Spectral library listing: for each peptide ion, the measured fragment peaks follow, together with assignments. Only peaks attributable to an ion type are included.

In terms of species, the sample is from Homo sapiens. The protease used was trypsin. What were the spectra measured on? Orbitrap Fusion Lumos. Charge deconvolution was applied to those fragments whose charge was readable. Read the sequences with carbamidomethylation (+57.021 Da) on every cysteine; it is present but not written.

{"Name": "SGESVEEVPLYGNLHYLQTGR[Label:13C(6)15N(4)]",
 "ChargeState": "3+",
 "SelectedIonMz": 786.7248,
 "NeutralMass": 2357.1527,
 "mz_array": [110.072, 136.076, 185.127, 187.071, 201.124, 229.118, 256.093, 259.092, 274.103, 316.149, 343.124, 361.136, 442.193, 571.239, 584.342, 666.336, 747.404, 762.900, 884.467, 990.518, 1034.521, 1168.609, 1331.671, 1541.812, 1640.882, 1769.921, 1898.967],
 "intensity_array": [3, 5, 2, 3, 3, 2, 3, 3, 5, 2, 3, 2, 2, 2, 2, 4, 5, 3, 4, 4, 26, 14, 5, 100, 7, 9, 24],
 "assignment": ["imm(H)", "imm(Y)", "y1", "internal-GE", "internal-VE-CO", "internal-VE", "b3-H2O", "internal-EE", "b3", "internal-ESV", "b4-H2O", "b4", "b5-H2O", "b6-H2O", "y5", "y11^2", "y6", "y13-NH3^2", "y7", "y17-H2O^2", "y18-NH3^2", "y10", "y11", "y13", "y14", "y15", "y16"]}
Probability: 99%